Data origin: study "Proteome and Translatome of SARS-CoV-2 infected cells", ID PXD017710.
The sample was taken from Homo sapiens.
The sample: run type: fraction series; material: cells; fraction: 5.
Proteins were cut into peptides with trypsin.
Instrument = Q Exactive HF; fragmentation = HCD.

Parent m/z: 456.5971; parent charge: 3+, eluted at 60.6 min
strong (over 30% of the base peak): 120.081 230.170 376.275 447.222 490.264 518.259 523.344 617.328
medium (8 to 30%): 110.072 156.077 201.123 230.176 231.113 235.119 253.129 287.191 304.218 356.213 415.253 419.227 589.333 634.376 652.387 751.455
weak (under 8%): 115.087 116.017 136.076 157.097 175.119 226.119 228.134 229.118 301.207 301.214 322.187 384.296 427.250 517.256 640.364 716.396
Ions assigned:
mz,ion
120.081,F immonium
201.123,internal VE-CO
229.118,internal VE
230.170,whole tag
287.191,b1
376.275,y1
419.227,a2
447.222,b2
490.264,a3
518.259,b3
523.344,y2
589.333,a4
617.328,b4
634.376,y3-H2O
652.387,y3
716.396,b5
751.455,y4
What it could be:
  [TMT6plex]-GC[Carbamidomethyl]AVVEFK[TMT6plex] [99%]
Modifications: a TMT 6/10/11-plex tag on the N-terminus, carbamidomethylation on C2 and a TMT 6/10/11-plex tag on K8 | Error: +0.7 ppm | Bonds covered: 7 of 7 | From protein: Heterogeneous nuclear ribonucleoprotein M (HNRNPM, P52272) | Protein positions: 113-120 | Taxon: Homo sapiens | Measured neutral mass: 1366.769 Da | Order not fixed by the main ion series: none